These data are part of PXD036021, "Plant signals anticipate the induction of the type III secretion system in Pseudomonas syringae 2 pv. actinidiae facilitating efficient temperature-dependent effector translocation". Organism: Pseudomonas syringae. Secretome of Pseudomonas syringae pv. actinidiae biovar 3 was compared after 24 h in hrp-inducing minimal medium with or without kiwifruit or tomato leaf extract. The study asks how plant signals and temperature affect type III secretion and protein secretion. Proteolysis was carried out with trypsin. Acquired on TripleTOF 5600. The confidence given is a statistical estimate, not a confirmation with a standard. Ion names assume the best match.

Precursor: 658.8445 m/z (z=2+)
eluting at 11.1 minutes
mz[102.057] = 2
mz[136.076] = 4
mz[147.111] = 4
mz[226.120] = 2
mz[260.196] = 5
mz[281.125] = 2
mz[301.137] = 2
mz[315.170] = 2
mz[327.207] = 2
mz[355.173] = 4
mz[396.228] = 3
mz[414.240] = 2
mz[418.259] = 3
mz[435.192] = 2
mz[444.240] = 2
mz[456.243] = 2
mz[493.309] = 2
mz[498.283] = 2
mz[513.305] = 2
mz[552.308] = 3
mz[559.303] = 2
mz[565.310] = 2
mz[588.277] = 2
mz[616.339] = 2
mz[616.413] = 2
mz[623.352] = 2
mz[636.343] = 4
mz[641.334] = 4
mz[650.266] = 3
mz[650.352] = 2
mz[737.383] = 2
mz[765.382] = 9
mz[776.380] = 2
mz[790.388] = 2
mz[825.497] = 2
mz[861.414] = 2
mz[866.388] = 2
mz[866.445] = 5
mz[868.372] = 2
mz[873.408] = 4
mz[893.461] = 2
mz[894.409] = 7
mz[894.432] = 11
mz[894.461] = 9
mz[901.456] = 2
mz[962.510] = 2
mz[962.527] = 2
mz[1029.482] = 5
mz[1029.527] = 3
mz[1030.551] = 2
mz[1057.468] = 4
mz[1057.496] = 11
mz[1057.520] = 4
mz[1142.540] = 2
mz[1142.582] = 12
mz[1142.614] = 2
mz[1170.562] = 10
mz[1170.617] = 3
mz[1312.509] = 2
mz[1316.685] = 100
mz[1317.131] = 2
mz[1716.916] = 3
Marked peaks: 147.111 y1; 260.196 y2; 552.308 y4; 962.527 y8; 355.173 b3; 565.310 b5; 636.343 b6; 765.382 b7; 894.432 b8; 1057.496 b9; 1170.562 b10; 435.192 b4-NH3; 1142.582 a10; 1316.685 parent; 136.076 Imm-Y
Sequence: (-17.03)-QSRPLAEEYLK - 99%
Modified residues: cyclisation to pyroglutamate on the N-terminus; Chemical formula: C59H93N15O19; Theoretical neutral mass: 1315.6772 Da; Error: -2.1 ppm; Matched intensity: 60%; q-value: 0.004; Precursor neutral mass: 1315.674 Da; Residues whose order the peaks leave open: Q1-R3, P4-L5